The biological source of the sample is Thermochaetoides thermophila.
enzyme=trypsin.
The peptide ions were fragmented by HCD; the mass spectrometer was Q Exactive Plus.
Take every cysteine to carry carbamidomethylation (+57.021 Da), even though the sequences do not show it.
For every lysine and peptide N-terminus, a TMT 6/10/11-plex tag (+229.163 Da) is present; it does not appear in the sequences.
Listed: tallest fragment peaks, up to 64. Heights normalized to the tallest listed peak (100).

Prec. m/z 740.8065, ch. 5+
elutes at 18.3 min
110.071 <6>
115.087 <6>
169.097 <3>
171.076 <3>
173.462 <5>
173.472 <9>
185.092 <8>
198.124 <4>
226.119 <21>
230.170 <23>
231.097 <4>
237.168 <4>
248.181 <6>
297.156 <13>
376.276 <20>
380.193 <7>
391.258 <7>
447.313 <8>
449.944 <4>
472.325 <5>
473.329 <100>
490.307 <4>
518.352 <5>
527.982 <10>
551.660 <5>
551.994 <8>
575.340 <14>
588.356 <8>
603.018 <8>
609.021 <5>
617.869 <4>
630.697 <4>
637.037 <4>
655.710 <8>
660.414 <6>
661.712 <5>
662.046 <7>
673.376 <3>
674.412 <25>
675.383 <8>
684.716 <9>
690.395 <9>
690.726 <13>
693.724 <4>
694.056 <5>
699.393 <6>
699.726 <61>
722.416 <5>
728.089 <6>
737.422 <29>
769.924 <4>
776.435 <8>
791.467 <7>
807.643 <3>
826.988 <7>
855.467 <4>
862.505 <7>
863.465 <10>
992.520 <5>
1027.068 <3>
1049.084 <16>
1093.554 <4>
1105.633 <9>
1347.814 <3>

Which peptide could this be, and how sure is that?
* GHKPTPTGLPHAATTGNIPQATTESTSDPK, confident, 99%

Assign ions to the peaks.
110.071 -> H immonium; 198.124 -> int PQ-CO; 226.119 -> int PQ; 230.170 -> intact tag; 231.097 -> int TE; 237.168 -> y2++; 297.156 -> int PQA; 376.276 -> y1; 391.258 -> b3++; 449.944 -> b9+++; 473.329 -> y2; 490.307 -> b5++; 527.982 -> b11+++; 551.660 -> b12+++; 551.994 -> b12+++ M+1; 575.340 -> b13+++; 588.356 -> y3; 609.021 -> b14+++; 617.869 -> b8++; 661.712 -> b16+++; 662.046 -> b16+++ M+1; 674.412 -> b9++; 675.383 -> y4; 699.726 -> b17+++; 737.422 -> b18+++; 776.435 -> y5; 791.467 -> b11++; 826.988 -> b12++; 862.505 -> b13++; 863.465 -> y6; 1049.084 -> b17++; 1093.554 -> y8; 1105.633 -> b18++; 1347.814 -> b9

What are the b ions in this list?
b3, b5, b8, b9, b11, b12, b13, b14, b16, b17 and b18.

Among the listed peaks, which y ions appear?
y1, y2, y3, y4, y5, y6 and y8.

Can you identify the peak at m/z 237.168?
m/z: 237.168 | Ion: y2++ | Description: the last 2 residues (PK), charge 2+

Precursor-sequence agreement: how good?
Theory gives m/z 740.8040; the error is then +3.4 ppm.